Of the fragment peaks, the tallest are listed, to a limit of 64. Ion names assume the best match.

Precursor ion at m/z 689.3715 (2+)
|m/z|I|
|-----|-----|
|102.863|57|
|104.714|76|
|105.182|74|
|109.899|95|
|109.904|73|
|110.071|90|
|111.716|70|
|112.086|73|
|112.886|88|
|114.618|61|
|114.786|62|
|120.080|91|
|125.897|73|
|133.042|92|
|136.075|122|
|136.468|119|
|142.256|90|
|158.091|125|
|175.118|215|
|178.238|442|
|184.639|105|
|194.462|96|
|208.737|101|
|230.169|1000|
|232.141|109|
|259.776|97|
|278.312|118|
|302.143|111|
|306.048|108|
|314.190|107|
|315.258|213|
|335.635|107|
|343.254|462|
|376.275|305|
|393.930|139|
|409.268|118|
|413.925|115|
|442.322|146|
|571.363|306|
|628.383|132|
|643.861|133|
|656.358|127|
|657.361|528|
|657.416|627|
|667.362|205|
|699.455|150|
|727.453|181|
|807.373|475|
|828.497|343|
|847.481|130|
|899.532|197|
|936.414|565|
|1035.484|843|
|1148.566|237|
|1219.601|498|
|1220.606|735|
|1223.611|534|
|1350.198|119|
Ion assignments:
* 112.086 = immonium R-NH3
* 133.042 = immonium C(cam)
* 158.091 = y1-NH3
* 175.118 = y1
* 230.169 = tag ion
* 232.141 = y2
* 302.143 = y3-NH3
* 315.258 = a1
* 343.254 = b1
* 442.322 = b2
* 571.363 = b3
* 628.383 = b4
* 699.455 = a5
* 727.453 = b5
* 807.373 = y8
* 828.497 = b6
* 899.532 = b7
* 936.414 = y9
* 1035.484 = y10
Leading candidate: [+229.1629]-LVEGVTAC[+57.0215]SGR, 99%
Modifications: a TMT 6/10/11-plex tag on the N-terminus and carbamidomethylation on C8 | Formula: C54[13C]4H101N16[15N]O19S | Theoretical neutral mass: 1376.7285 Da | Mass error: -0.0 ppm | Intensity explained: 45% | Bonds covered: 9 of 10

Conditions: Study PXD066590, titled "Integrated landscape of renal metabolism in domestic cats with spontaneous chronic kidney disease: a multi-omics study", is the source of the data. Origin (species): Felis catus. The sample: material: kidney cortex. Cleavage enzyme: trypsin. Measured on Orbitrap Fusion Lumos.